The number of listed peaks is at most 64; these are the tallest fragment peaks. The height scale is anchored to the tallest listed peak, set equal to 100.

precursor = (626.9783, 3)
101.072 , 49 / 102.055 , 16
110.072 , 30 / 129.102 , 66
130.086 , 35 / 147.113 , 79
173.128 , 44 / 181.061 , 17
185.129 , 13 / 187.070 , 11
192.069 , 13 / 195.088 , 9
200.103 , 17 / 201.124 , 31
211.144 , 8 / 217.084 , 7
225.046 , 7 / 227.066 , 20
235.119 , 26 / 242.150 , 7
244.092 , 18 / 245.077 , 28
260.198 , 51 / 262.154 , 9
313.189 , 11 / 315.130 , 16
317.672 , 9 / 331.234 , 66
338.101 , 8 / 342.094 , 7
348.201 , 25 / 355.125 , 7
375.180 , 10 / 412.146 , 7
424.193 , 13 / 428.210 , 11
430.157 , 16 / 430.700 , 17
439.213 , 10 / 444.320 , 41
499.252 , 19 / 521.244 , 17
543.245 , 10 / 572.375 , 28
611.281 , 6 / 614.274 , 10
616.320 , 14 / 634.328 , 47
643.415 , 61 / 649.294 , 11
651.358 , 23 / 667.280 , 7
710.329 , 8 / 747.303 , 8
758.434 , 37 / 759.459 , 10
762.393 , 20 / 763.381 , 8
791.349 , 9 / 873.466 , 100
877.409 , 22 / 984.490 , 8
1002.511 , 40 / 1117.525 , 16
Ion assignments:
  101.072 Imm-Q
  102.055 Imm-E
  110.072 Imm-H
  129.102 y1-18
  130.086 y1-17
  147.113 y1
  185.129 internal-LA
  187.070 internal-DA
  195.088 internal-HG
  200.103 internal-AQ
  211.144 b2
  217.084 internal-DE-28
  227.066 internal-DE-18
  235.119 internal-PH
  242.150 internal-QL
  244.092 internal-QD
  245.077 internal-DE
  260.198 y2
  313.189 internal-AQL
  315.130 internal-DAQ
  317.672 b6^2+
  331.234 y3
  348.201 b3
  424.193 internal-HGTQ
  430.157 internal-DDAQ
  430.700 b8-17^2+
  439.213 b8^2+
  444.320 y4
  521.244 internal-PHGTQ
  572.375 y5
  616.320 b6-18
  634.328 b6
  643.415 y6
  758.434 y7
  762.393 b7
  873.466 y8
  877.409 b8
  984.490 y9-18
  1002.511 y9
  1117.525 y10
Potential peptides: {"LPHGTQQDEDDAQLALK": "secure, 99%"}
Formula: C79H127N23O30 | Share of listed intensity explained: 79% | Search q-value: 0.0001 | Source protein: NH(3)-dependent NAD(+) synthetase (nadE, P08164) | Neutral mass: 1877.913 Da | Residues the ladder does not order: L1-P2, G4-Q6

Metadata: Sample species: Bacillus subtilis subsp. subtilis str. 168. Sample details: strain: 168. The peptides come from proteins digested with trypsin. The peptides were measured on Q Exactive.